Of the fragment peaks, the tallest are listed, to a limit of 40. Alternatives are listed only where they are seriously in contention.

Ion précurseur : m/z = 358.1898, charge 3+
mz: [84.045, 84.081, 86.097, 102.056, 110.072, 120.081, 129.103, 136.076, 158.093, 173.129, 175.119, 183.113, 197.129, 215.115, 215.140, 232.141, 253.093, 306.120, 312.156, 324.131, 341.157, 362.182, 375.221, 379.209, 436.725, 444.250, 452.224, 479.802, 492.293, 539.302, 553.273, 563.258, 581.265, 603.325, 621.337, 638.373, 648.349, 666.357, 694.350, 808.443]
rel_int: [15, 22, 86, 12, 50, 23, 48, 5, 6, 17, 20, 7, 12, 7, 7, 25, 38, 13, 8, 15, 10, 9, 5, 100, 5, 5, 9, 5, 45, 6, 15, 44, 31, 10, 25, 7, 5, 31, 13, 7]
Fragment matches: 175.119: y(1), 232.141: y(2), 379.209: y(3), 492.293: y(4), 621.337: y(5), 375.221: y(6) 2+, 253.093: b(2), 324.131: b(3), 452.224: b(4), 581.265: b(5), 694.350: b(6), 158.093: y(1)-NH3, 215.115: y(2)-NH3, 362.182: y(3)-NH3, 603.325: y(5)-H2O, 306.120: b(3)-H2O, 563.258: b(5)-H2O, 553.273: a(5), 666.357: a(6), 84.045: immonium E-H2O, 84.081: immonium K-NH3, 86.097: immonium L/I, 102.056: immonium E, 110.072: immonium H, 120.081: immonium F
Putative peptide: HDAKEIFGR
Match probability: 0.99
Calculated monoisotopic mass: 1071.5461 Da; Mass error: +1.3 ppm; Intensity explained: 81%; Backbone bonds with an ion: 7 of 8; Protein's organism: Homo sapiens; Observed mass: 1071.548 Da

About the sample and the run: Sampled organism(s): Homo sapiens. Sample details: extract: MHC class I immunoprecipitated peptides. The peptides were analyzed without enzymatic digestion. Spectra from orbitrap.